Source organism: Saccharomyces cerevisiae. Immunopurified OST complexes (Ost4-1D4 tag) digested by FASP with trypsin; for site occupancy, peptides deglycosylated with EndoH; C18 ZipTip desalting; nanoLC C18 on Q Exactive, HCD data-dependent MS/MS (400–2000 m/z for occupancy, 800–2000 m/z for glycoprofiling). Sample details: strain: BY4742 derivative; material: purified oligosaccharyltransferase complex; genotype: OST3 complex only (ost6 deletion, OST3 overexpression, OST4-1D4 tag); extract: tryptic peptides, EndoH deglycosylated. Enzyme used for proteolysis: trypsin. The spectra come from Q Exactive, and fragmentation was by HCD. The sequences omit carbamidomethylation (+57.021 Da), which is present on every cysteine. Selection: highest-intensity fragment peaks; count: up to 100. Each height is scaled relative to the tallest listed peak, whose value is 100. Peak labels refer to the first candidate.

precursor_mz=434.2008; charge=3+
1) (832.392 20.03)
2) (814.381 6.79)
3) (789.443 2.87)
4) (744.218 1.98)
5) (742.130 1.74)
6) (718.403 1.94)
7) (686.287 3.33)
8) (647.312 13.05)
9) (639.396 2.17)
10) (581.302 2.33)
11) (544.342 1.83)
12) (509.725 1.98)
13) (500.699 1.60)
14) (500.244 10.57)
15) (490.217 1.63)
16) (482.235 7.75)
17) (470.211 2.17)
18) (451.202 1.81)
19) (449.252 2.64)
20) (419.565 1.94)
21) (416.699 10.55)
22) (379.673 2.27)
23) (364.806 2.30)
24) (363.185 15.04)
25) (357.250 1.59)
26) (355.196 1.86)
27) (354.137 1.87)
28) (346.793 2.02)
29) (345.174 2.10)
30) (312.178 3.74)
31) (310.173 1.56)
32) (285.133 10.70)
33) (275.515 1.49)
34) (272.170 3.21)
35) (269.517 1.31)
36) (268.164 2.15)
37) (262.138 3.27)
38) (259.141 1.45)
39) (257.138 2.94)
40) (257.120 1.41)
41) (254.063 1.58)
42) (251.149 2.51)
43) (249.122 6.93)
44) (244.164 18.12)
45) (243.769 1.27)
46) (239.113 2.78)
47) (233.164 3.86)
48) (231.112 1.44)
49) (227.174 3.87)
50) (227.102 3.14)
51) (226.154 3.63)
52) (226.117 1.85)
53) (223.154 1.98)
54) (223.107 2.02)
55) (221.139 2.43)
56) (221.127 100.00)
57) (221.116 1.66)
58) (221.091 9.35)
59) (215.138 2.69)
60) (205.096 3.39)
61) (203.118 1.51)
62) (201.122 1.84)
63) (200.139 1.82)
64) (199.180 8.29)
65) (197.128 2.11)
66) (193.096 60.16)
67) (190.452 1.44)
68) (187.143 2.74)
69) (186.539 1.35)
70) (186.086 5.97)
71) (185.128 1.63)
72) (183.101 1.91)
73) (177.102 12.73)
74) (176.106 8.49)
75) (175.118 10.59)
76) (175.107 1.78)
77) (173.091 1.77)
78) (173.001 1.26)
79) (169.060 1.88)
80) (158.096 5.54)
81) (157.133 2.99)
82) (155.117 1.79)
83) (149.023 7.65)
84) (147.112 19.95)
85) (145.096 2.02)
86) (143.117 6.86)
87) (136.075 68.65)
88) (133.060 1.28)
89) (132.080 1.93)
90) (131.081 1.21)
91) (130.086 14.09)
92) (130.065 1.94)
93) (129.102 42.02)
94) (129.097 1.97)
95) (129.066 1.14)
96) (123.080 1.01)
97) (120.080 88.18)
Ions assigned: imm F (120.08), y1-H2O (129.10), y1-NH3 (130.09), imm Y (136.08), y1 (147.11), y3-H2O++ (173.09), FG-CO internal (177.10), GQ internal (186.09), GY-CO internal (193.10), FG internal (205.10), GY internal (221.09), a2 (221.13), b2-H2O (231.11), HT internal (239.11), b2 (249.12), FH-CO internal (257.14), y2 (262.14), FH internal (285.13), y3-H2O (345.17), HTD internal (354.14), y3 (363.19), y6-NH3++ (379.67), y7++ (416.70), GQFH internal (470.21), y4-H2O (482.24), y4 (500.24), y5 (647.31), y7-H2O (814.38), y7 (832.39)
Ranked matches: {"TFGYGQFHTDK": "90%"}
Modified residues: none
Elemental formula: C60H81N15O18
Precursor mass error: -6.0 ppm
Backbone bonds with an ion: 7 of 10
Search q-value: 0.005
Source protein: Killer toxin-resistance protein 5 (KRE5, P22023)
Protein positions: 1018-1028
Organism: Saccharomyces cerevisiae
Observed mass: 1299.581 Da
Residues whose order the peaks leave open: T1-F2, G3-Y4, G5-Q6